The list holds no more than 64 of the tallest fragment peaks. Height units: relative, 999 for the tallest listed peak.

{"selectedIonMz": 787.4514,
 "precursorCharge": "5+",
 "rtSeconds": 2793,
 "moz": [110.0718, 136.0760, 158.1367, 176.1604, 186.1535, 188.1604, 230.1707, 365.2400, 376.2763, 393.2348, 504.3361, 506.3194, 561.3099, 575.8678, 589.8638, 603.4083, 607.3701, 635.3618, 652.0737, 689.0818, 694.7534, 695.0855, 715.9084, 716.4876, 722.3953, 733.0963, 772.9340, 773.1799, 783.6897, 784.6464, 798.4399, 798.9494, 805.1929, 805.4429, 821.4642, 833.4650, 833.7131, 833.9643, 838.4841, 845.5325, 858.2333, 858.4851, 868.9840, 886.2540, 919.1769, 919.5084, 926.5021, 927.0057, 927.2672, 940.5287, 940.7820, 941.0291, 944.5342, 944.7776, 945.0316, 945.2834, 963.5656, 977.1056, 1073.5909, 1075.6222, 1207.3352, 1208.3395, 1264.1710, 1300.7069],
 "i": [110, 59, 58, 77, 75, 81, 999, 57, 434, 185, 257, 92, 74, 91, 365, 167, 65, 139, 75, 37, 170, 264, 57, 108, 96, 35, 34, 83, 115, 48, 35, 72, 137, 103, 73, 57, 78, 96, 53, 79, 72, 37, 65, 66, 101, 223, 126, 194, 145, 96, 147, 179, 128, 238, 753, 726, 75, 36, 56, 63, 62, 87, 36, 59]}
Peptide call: [+229.1629]-YLESVK[+229.1629]PFANEDEYK[+229.1629]K[+229.1629]TEEIVQK[+229.1629]
How sure: 99%
Modified residues: a TMT 6/10/11-plex tag on the N-terminus, a TMT 6/10/11-plex tag on K6, a TMT 6/10/11-plex tag on K15, a TMT 6/10/11-plex tag on K16 and a TMT 6/10/11-plex tag on K23
Elemental formula: C166[13C]20H295N34[15N]5O52
Theoretical neutral mass: 3932.2161 Da
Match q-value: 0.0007
Protein match: Peroxisomal carnitine O-octanoyltransferase (Crot, Q9DC50)
Precursor neutral mass: 3932.221 Da
Fragment assignments: 136.0760 [imm(Y)], 230.1707 [intact tag], 365.2400 [a1], 376.2763 [y1], 393.2348 [b1], 504.3361 [y2], 506.3194 [b2], 589.8638 [b6^2], 603.4083 [y3], 607.3701 [a3], 635.3618 [b3], 694.7534 [y11^3], 695.0855 [y11^3+i], 716.4876 [y4], 722.3953 [b4], 733.0963 [y12^3], 821.4642 [b5], 845.5325 [y5], 868.9840 [b11^2], 919.1769 [y17^3], 919.5084 [y17^3+i], 926.5021 [b12^2], 927.0057 [b12^2+i], 977.1056 [y10^2], 1075.6222 [y7]

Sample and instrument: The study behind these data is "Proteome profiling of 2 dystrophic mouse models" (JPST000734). Species sampled: Mus musculus. Experimental condition: strain: C57BL/6 background; material: tibialis anterior muscle; health: mixed: healthy and Duchenne muscular dystrophy models; time: 80 weeks of age; multiplexed genotypes: wild type, mdx, mdx52 (3 mice each); fraction: IEF fraction 67. Proteolysis was carried out with trypsin. These are HCD spectra acquired on Q Exactive.